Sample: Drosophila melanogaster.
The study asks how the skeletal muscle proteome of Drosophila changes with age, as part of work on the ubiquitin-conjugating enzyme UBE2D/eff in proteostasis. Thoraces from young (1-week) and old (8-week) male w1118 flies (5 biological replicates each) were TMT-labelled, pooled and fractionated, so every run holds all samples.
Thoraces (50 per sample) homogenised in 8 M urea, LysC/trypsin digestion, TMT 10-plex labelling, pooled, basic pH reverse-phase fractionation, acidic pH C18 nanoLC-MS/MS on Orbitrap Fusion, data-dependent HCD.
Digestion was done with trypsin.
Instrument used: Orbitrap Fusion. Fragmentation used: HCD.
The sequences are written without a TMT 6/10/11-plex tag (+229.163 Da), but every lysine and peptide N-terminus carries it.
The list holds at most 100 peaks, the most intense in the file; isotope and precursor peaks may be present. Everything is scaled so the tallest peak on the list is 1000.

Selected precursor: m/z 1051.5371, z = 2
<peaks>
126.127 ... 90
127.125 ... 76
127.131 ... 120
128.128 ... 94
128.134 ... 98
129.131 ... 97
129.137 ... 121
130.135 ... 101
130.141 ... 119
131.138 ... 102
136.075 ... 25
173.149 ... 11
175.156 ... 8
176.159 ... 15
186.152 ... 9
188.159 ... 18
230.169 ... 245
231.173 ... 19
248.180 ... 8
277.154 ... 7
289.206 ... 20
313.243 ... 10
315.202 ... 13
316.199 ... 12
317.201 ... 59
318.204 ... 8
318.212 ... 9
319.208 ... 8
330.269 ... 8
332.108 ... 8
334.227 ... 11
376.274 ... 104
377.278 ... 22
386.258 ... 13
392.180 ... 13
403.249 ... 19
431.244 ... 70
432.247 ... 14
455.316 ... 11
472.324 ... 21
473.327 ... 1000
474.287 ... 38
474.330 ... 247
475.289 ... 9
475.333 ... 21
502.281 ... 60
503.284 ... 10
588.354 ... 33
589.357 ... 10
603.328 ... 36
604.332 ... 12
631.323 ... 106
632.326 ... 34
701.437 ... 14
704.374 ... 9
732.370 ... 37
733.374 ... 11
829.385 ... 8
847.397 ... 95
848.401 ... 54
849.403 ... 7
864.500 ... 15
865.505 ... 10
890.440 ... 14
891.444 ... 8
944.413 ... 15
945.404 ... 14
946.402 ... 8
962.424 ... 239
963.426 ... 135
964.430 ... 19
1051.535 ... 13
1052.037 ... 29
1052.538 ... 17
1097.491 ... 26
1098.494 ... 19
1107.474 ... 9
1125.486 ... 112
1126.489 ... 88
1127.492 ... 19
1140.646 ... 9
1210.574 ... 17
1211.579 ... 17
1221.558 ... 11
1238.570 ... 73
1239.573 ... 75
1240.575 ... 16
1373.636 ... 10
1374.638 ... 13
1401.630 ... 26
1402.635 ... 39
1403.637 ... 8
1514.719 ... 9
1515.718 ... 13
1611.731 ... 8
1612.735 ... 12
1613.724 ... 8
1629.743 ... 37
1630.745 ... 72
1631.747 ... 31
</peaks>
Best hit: SNAETDDYLYLDPK (prob. 0.99)
Modified residues: only the fixed ones
Chemical formula: C88[13C]8H146N18[15N]2O32
Calculated mass: 2101.0621 Da
Precursor neutral mass: 2101.060 Da
Matched peaks: 126.127 (tag reporter) | 127.125 (tag reporter) | 127.131 (tag reporter) | 128.128 (tag reporter) | 128.134 (tag reporter) | 129.131 (tag reporter) | 129.137 (tag reporter) | 130.135 (tag reporter) | 130.141 (tag reporter) | 131.138 (tag reporter) | 136.075 (imm(Y)) | 230.169 (intact tag) | 231.173 (intact tag+i) | 277.154 (int(YL)) | 289.206 (a1) | 317.201 (b1) | 318.204 (b1+i) | 332.108 (int(TDD)) | 376.274 (y1) | 377.278 (y1+i) | 392.180 (int(DYL)) | 403.249 (a2) | 431.244 (b2) | 432.247 (b2+i) | 455.316 (y2-H2O) | 473.327 (y2) | 474.287 (a3) | 474.330 (y2+i) | 475.289 (a3+i) | 475.333 (y2+2i) | 502.281 (b3) | 503.284 (b3+i) | 588.354 (y3) | 589.357 (y3+i) | 603.328 (a4) | 604.332 (a4+i) | 631.323 (b4) | 632.326 (b4+i) | 701.437 (y4) | 704.374 (a5) | 732.370 (b5) | 733.374 (b5+i) | 829.385 (b6-H2O) | 847.397 (b6) | 848.401 (b6+i) | 849.403 (b6+2i) | 864.500 (y5) | 865.505 (y5+i) | 944.413 (b7-H2O) | 945.404 (b7-NH3) | 946.402 (b7-NH3+i) | 962.424 (b7) | 963.426 (b7+i) | 964.430 (b7+2i) | 1051.535 (prec^2) | 1052.037 (prec^2+i) | 1052.538 (prec^2+2i) | 1097.491 (a8) | 1098.494 (a8+i) | 1107.474 (b8-H2O) | 1125.486 (b8) | 1126.489 (b8+i) | 1127.492 (b8+2i) | 1140.646 (y7) | 1210.574 (a9) | 1211.579 (a9+i) | 1238.570 (b9) | 1239.573 (b9+i) | 1240.575 (b9+2i) | 1373.636 (a10) | 1374.638 (a10+i) | 1401.630 (b10) | 1402.635 (b10+i) | 1403.637 (b10+2i) | 1514.719 (b11) | 1515.718 (b11+i) | 1611.731 (b12-H2O) | 1612.735 (b12-H2O+i) | 1629.743 (b12) | 1630.745 (b12+i) | 1631.747 (b12+2i)